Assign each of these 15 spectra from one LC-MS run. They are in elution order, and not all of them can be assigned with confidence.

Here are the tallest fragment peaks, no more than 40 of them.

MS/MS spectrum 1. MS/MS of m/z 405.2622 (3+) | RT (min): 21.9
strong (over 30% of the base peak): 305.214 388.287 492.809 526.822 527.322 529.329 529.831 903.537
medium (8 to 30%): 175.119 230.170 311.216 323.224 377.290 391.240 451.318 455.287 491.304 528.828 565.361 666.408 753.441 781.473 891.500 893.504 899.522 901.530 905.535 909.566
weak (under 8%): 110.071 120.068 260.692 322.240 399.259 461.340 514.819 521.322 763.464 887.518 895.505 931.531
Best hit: no peptide assigned

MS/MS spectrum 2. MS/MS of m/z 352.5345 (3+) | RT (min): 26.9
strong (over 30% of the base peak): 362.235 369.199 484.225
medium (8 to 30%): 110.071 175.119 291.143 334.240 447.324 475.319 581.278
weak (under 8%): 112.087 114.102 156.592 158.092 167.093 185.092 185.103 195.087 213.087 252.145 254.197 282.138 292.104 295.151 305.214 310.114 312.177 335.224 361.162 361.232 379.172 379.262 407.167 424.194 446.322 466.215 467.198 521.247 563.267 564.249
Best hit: [TMTpro]-GIPDGHR - 99%
Labelled peaks:
b(1)+	362.235
y(3)+	369.199
y(4)+	484.225
y(1)+	175.119
b(2)+	475.319
a(2)+	447.324
y(5)+	581.278
y(5)++	291.143
a(1)+	334.240
immonium H	110.071
tag ion	305.214
PD-CO internal	185.092
GH internal	195.087
y(1)-NH3+	158.092
y(4)-H2O+	466.215
PD internal	213.087
y(5)-H2O++	282.138
y(2)++	156.592
y(4)-NH3+	467.198
y(2)+	312.177
y(3)++	185.103
GH-CO internal	167.093
y(5)-H2O+	563.267
DGH internal	310.114
PDGH internal	407.167
y(5)-NH3+	564.249
y(2)-NH3+	295.151
immonium R-NH3	112.087

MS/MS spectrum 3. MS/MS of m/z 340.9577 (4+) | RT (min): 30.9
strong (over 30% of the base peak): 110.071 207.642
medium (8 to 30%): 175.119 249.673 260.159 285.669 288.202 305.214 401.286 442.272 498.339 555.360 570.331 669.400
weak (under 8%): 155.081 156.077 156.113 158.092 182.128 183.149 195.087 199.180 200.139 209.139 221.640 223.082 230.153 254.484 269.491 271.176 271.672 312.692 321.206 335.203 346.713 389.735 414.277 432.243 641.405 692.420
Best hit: [TMTpro]-HQVHGPLLR - 99%
Labelled peaks:
immonium H	110.071
y(3)+	401.286
y(1)+	175.119
b(2)++	285.669
y(5)+	555.360
y(2)+	288.202
b(1)+	442.272
b(2)+	570.331
y(4)+	498.339
b(3)+	669.400
y(4)++	249.673
tag ion	305.214
b(4)+++	269.491
b(1)++	221.640
y(6)+	692.420
y(2)-NH3+	271.176
b(5)++	432.243
y(6)++	346.713
GP internal	155.081
a(1)+	414.277
HG internal	195.087
y(1)-NH3+	158.092
b(3)++	335.203
a(3)+	641.405

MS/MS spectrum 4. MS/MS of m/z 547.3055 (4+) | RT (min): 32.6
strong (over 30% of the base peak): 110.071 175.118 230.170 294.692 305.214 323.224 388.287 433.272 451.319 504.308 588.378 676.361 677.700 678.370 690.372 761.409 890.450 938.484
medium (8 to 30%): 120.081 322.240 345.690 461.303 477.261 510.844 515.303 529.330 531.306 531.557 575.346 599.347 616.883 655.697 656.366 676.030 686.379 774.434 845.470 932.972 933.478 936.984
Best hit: [TMTpro]-QAADAEM[Oxidation]EK[TMTpro]HK[TMTpro] - 99%
Labelled peaks:
b(4)+	690.372
y(1)+	451.319
tag ion	305.214
y(2)+	588.378
immonium H	110.071
b(1)+	433.272
b(2)+	504.308
b(6)+	890.450
y(2)++	294.692
b(5)+	761.409
y(3)++	510.844
p-CH4SO++++ isotope	531.557
p-CH4SO++++	531.306
b(3)+	575.346

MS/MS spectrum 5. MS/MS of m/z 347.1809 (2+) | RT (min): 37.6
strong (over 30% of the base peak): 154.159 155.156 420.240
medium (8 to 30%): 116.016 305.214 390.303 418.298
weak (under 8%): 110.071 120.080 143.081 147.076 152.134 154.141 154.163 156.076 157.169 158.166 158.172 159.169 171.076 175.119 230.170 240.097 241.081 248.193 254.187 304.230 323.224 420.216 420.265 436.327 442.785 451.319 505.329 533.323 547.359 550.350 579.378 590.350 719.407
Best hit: unknown

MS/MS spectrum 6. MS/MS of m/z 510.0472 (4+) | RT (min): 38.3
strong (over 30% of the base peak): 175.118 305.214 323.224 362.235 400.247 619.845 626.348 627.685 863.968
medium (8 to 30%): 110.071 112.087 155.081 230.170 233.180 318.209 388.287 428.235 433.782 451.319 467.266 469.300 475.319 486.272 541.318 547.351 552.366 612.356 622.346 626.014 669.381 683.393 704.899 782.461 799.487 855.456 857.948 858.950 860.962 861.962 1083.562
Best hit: [TMTpro]-EK[TMTpro]AEGDVAALNRR - 99%
Labelled peaks:
y(7)++	400.247
b(6)++	619.845
y(1)+	175.118
tag ion	305.214
y(6)-NH3+	683.393
y(5)-NH3+	612.356
y(9)++	486.272
y(7)+	799.487
b(3)++	469.300
immonium R-NH3	112.087
b(7)++	669.381
b(8)++	704.899
b(2)++	433.782
y(3)-NH3+	428.235
y(4)-NH3+	541.318
y(7)-NH3+	782.461

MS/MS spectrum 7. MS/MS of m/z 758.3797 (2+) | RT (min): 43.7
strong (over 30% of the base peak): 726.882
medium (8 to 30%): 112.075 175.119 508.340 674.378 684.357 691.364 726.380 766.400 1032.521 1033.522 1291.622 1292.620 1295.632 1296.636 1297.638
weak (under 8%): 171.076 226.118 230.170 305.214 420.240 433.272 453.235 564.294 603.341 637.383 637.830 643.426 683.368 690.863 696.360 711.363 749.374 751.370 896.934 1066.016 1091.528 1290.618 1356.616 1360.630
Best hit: [TMTpro]-DSGFQM[Oxidation]NQLR - 90%
Labelled peaks:
p-CH4SO++	726.380
y(1)+	175.119
y(9)-CH4SO+	1032.521
b(1)+	420.240
tag ion	305.214
p-H2O++	749.374
b(4)+	711.363
b(3)+	564.294
a(4)+	683.368

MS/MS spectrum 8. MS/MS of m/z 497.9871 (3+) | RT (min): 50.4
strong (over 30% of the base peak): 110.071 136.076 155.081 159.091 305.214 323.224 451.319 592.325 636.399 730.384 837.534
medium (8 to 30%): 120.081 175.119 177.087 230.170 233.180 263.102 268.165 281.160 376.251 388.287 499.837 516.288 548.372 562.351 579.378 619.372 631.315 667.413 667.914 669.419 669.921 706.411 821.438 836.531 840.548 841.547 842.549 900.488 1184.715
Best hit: unassigned

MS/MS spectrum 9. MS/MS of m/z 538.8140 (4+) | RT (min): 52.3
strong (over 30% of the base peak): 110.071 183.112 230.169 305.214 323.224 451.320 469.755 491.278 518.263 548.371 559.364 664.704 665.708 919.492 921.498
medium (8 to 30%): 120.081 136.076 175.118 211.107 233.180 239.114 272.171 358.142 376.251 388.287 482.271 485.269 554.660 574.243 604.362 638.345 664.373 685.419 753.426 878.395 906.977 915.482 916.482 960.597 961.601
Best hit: [TMTpro]-ADLC[Carbamidomethyl]RDK[TMTpro]FSK[TMTpro] - 90%
Labelled peaks:
b(6)++	518.263
y(4)++	559.364
b(2)+	491.278
tag ion	305.214
y(1)+	451.320
immonium F	120.081
y(8)+++	554.660
y(3)+	685.419
b(3)+	604.362
b(1)+	376.251

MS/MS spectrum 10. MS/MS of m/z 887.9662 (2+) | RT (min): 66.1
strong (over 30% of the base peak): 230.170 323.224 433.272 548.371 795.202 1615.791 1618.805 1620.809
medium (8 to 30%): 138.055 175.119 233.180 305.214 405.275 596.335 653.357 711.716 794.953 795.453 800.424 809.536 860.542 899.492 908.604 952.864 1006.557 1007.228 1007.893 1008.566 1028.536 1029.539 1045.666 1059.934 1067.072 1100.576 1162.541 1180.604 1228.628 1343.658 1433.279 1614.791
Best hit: [TMTpro]-QYYEGSEIVVAGR - 90%
Labelled peaks:
b(1)+	433.272
tag ion	305.214
y(1)+	175.119
a(1)+	405.275
b(2)+	596.335

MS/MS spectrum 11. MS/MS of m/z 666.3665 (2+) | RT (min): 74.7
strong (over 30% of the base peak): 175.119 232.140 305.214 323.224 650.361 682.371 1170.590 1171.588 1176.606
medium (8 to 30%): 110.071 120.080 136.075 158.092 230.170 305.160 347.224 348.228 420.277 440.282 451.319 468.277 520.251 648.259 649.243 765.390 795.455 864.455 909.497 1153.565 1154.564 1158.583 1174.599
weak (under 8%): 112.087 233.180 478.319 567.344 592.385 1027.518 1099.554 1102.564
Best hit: [TMTpro]-YVDINTFR - 99%
Labelled peaks:
y(5)+	650.361
y(1)+	175.119
b(3)+	682.371
tag ion	305.214
immonium F	120.080
y(1)-NH3+	158.092
b(1)+	468.277
b(4)+	795.455
a(1)+	440.282
b(5)+	909.497
immonium Y	136.075
y(2)-NH3+	305.160
y(4)-NH3+	520.251
y(7)+	864.455
y(6)+	765.390
b(2)+	567.344
immonium R-NH3	112.087

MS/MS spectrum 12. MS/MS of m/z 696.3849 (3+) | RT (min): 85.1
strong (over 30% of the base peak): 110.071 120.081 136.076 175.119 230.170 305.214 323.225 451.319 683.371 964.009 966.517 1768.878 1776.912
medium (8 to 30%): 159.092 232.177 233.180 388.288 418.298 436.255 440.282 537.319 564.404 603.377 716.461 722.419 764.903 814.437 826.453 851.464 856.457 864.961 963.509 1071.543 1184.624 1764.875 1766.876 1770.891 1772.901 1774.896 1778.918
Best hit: not identified

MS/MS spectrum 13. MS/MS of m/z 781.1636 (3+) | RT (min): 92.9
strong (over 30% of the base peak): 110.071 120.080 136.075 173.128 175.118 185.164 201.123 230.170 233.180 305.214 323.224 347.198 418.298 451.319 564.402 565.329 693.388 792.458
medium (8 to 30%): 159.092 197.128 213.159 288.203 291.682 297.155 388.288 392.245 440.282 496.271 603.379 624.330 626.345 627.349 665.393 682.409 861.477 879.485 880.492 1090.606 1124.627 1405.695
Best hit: not identified

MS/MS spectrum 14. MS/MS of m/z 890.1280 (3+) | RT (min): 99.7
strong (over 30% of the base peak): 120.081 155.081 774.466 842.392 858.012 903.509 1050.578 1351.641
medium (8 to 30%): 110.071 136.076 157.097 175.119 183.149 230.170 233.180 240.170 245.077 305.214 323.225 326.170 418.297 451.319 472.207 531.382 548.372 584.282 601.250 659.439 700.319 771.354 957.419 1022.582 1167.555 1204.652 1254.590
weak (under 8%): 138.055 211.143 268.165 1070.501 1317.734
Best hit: [TMTpro]-LLQDEFPGIPSPLDAAVEC[Carbamidomethyl]HR - 99%
Labelled peaks:
y(12)+	1351.641
b(5)+	903.509
immonium F	120.081
b(6)+	1050.578
y(7)+	842.392
PG internal	155.081
b(4)+	774.466
y(8)+	957.419
b(8)+	1204.652
y(10)+	1167.555
b(2)+	531.382
b(1)+	418.297
y(10)++	584.282
b(3)+	659.439
y(1)+	175.119
y(6)+	771.354
tag ion	305.214
a(6)+	1022.582
y(4)+	601.250
y(5)+	700.319
IP-CO internal	183.149
PLD internal	326.170
y(3)+	472.207
y(11)+	1254.590
DE internal	245.077
immonium H	110.071
y(9)+	1070.501
PGI internal	268.165
b(9)+	1317.734
IP internal	211.143

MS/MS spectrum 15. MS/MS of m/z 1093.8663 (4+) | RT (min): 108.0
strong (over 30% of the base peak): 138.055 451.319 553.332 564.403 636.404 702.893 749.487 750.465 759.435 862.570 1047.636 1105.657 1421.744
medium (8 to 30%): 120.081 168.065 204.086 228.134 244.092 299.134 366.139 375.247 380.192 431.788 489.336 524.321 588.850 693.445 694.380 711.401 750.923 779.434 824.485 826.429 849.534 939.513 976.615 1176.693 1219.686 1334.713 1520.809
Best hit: [TMTpro]-AIFILNEANNLGLLDPNSVSLIILVSDGDPTVGELK[TMTpro] - 90%
Labelled peaks:
b(4)+	749.487
y(7)+	1047.636
y(4)+	750.465
b(5)+	862.570
y(1)+	451.319
b(3)+	636.404
y(11)+	1421.744
b(7)+	1105.657
y(2)+	564.403
y(9)+	1219.686
b(6)+	976.615
b(2)+	489.336
b(8)+	1176.693
y(5)+	849.534
NE internal	244.092
LN internal	228.134
y(7)++	524.321
y(10)+	1334.713
y(12)+	1520.809
PNS internal	299.134
y(3)+	693.445
immonium F	120.081

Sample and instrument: Taxonomy: Homo sapiens. Protein digestion was performed with trypsin. MS/MS on Orbitrap Exploris 480, fragmentation by HCD.